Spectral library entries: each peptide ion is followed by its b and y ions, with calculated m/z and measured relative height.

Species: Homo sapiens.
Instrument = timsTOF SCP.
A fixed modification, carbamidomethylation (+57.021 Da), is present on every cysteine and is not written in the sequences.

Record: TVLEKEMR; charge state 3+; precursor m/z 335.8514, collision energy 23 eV
306.159 | 532 [y(2)] / 403.215 | 999 [y(6)^2]
435.202 | 584 [y(3)] / 563.297 | 363 [y(4)]
692.340 | 246 [y(5)] / 805.424 | 117 [y(6)]

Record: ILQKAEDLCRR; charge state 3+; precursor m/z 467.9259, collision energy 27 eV
302.671 | 531 [y(4)^2] / 355.234 | 448 [b(3)]
460.224 | 999 [y(7)^2] / 483.329 | 407 [b(4)]
524.272 | 489 [y(8)^2] / 588.301 | 531 [y(9)^2]
604.335 | 172 [y(4)] / 644.843 | 572 [y(10)^2]
719.362 | 413 [y(5)] / 1047.536 | 317 [y(8)]

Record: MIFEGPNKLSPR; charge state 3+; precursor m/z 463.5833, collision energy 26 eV
245.132 | 610 [b(2)] / 272.172 | 852 [y(2)]
359.204 | 641 [y(3)] / 434.754 | 894 [y(8)^2]
472.288 | 610 [y(4)] / 499.275 | 683 [y(9)^2]
572.809 | 999 [y(10)^2] / 600.383 | 473 [y(5)]
629.351 | 747 [y(11)^2] / 714.426 | 442 [y(6)]
811.478 | 284 [y(7)] / 868.500 | 599 [y(8)]
997.543 | 400 [y(9)]

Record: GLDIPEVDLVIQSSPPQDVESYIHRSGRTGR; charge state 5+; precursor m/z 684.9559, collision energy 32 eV
232.140 | 547 [y(2)] / 286.140 | 975 [b(3)]
399.224 | 642 [b(4)] / 496.277 | 773 [b(5)]
816.914 | 999 [y(14)^2] / 839.415 | 642 [b(8)]
1051.567 | 380 [b(10)]

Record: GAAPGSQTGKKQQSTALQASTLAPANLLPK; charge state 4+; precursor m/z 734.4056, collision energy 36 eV
244.166 | 783 [y(2)] / 357.250 | 307 [y(3)]
376.737 | 988 [y(7)^2] / 412.255 | 999 [y(8)^2]
584.377 | 511 [y(5)] / 727.337 | 102 [b(9)]
752.466 | 749 [y(7)] / 806.426 | 829 [b(17)^2]
823.504 | 511 [y(8)] / 870.455 | 397 [b(18)^2]
905.974 | 579 [b(19)^2] / 1124.667 | 522 [y(11)]

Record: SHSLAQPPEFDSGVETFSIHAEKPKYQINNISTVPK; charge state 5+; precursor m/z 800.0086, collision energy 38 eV
225.098 | 566 [b(2)] / 244.166 | 289 [y(2)]
312.130 | 433 [b(3)] / 312.659 | 462 [b(6)^2]
361.185 | 421 [b(7)^2] / 425.214 | 421 [b(4)]
474.233 | 58 [b(9)^2] / 496.251 | 508 [b(5)]
531.314 | 156 [y(5)] / 624.310 | 999 [b(6)]
644.398 | 144 [y(6)] / 648.796 | 456 [b(12)^2]
721.363 | 318 [b(7)] / 751.422 | 554 [y(13)^2]
818.416 | 179 [b(8)] / 1015.479 | 115 [b(19)^2]
1084.097 | 139 [y(19)^2] / 1094.526 | 254 [b(10)]
1157.631 | 219 [y(20)^2] / 1208.155 | 52 [y(21)^2]
1272.677 | 69 [y(22)^2] / 1296.585 | 370 [b(12)]

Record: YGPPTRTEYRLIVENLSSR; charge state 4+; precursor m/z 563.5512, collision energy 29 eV
262.151 | 950 [y(2)] / 349.183 | 692 [y(3)]
462.267 | 742 [y(4)] / 576.310 | 544 [y(5)]
593.849 | 702 [y(10)^2] / 675.380 | 772 [y(11)^2]
705.353 | 999 [y(6)] / 724.388 | 228 [b(12)^2]
790.426 | 920 [y(13)^2] / 804.421 | 495 [y(7)]
838.444 | 712 [b(14)^2] / 868.476 | 514 [y(14)^2]
895.465 | 702 [b(15)^2]

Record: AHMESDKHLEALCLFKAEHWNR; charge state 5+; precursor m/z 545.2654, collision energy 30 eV
238.124 | 999 [y(3)^2] / 289.162 | 932 [y(2)]
340.144 | 662 [b(3)] / 469.186 | 662 [b(4)]
470.741 | 460 [y(7)^2] / 475.241 | 528 [y(3)]
525.245 | 662 [b(9)^2] / 544.275 | 629 [y(8)^2]
589.767 | 629 [b(10)^2] / 600.817 | 999 [y(9)^2]
612.300 | 573 [y(4)] / 625.285 | 101 [b(11)^2]
671.245 | 438 [b(6)] / 680.833 | 932 [y(10)^2]
681.827 | 528 [b(12)^2] / 741.343 | 292 [y(5)]
812.380 | 123 [y(6)] / 1087.543 | 606 [y(8)]

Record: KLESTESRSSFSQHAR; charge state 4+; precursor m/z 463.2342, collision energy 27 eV
246.156 | 914 [y(2)] / 371.229 | 393 [b(3)]
373.191 | 553 [y(6)^2] / 383.215 | 978 [y(3)]
460.223 | 446 [y(8)^2] / 511.274 | 606 [y(4)]
553.278 | 563 [b(10)^2] / 581.789 | 425 [y(10)^2]
598.306 | 999 [y(5)] / 626.812 | 584 [b(11)^2]
646.311 | 776 [y(11)^2] / 670.328 | 563 [b(12)^2]
696.834 | 330 [y(12)^2] / 740.350 | 765 [y(13)^2]
745.374 | 96 [y(6)] / 804.872 | 670 [y(14)^2]
919.438 | 276 [y(8)]

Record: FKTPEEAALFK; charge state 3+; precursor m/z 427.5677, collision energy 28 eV
276.171 | 389 [b(2)] / 294.181 | 762 [y(2)]
377.218 | 450 [b(3)] / 407.265 | 877 [y(3)]
478.302 | 191 [y(4)] / 549.340 | 999 [y(5)]
603.314 | 183 [b(5)] / 678.382 | 191 [y(6)]
732.356 | 336 [b(6)] / 1005.525 | 191 [y(9)]